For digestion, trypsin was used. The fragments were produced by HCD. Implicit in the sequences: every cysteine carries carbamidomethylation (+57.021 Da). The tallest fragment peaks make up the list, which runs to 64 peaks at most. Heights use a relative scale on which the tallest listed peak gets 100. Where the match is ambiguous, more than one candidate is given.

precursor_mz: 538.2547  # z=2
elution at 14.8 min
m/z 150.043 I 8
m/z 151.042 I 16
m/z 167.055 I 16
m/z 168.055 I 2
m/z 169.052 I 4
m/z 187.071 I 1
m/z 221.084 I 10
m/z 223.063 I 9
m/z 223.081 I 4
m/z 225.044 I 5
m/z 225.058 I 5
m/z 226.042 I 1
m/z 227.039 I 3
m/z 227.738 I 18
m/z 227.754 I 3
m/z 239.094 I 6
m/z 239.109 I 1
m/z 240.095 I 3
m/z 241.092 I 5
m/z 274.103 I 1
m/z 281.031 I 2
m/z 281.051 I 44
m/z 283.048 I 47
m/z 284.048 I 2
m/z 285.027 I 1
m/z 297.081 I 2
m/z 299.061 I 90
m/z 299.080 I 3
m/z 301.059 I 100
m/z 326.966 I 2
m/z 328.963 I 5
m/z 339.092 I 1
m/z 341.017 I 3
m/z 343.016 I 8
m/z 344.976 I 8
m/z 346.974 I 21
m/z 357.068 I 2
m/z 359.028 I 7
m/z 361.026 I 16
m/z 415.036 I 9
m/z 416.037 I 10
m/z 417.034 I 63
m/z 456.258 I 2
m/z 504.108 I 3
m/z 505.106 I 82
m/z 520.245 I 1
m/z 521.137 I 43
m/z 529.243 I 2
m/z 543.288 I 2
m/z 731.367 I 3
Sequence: ADSASTSPSPR
Est. probability: 90%
Modifications: none | Molecular formula: C42H70N14O19 | Intensity explained: 2% | Bonds covered: 5 of 10 | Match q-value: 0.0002 | Observed mass: 1074.495 Da | Order taken from the database: A1-D2, S5-T6, P8-R11
Interpreted peaks:
y4+ 456.26
y5+ 543.29
y7+ 731.37
b2+ 187.07
b3+ 274.10
prec-H2O++ 529.24